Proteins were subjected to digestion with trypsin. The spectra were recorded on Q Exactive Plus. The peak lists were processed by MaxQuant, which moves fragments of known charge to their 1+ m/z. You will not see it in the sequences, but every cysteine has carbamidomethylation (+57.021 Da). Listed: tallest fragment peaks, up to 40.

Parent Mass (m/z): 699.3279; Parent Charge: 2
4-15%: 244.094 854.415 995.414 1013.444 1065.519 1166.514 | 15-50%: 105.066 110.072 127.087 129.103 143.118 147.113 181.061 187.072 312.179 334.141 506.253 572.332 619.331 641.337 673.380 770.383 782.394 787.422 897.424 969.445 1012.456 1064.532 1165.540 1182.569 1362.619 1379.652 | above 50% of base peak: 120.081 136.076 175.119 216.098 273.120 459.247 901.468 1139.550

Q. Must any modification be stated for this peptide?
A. Yes, modified as follows: carbamylation on K10.

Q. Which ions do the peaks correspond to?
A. y1 at 175.119, y3 at 506.253, y4 at 619.331, y5 at 782.394, y6 at 897.424, y7 at 1012.456, y9 at 1182.569, b2 at 216.098, b3 at 273.120, y7-17 at 995.414, y9-17 at 1165.540, Y immonium at 136.076

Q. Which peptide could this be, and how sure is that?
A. SQGLDDYICK[+43.0058]R
Probability correct: 90%
Alternative assignments: EGFYNNTIFHR, probability 5%

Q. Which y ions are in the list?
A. y1, y3, y4, y5, y6, y7 and y9.